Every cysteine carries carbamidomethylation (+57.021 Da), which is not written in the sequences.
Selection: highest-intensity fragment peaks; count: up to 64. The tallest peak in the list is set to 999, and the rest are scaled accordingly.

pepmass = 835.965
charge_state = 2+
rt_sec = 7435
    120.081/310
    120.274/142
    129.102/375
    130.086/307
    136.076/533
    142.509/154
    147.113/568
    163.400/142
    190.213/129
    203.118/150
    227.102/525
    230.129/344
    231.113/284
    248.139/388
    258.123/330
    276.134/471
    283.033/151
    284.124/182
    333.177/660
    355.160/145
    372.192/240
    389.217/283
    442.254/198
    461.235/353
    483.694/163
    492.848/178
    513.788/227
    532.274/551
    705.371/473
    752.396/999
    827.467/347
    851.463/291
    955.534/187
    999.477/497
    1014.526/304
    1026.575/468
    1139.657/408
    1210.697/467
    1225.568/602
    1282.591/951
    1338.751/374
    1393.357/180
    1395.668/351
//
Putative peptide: APLREFIQALAQGEK [0.99]
Modified residues: none
Calculated mass: 1669.9152 Da
Explained intensity: 36%
Bonds covered: 6 of 14
Precursor neutral mass: 1669.915 Da
Residues whose order the peaks leave open: A1-Q8, G13-E14
Annotation:
333.177,y3
147.113,y1
532.274,y5
1026.575,b9
1210.697,b11
1139.657,b10
129.102,y1-H2O
1338.751,b12
461.235,y4
120.081,immonium F
130.086,y1-NH3
389.217,internal FIQ
513.788,b9++
955.534,b8

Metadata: Sampled organism(s): Sparus aurata. The sample was digested using trypsin. Note that the instrument was Q Exactive.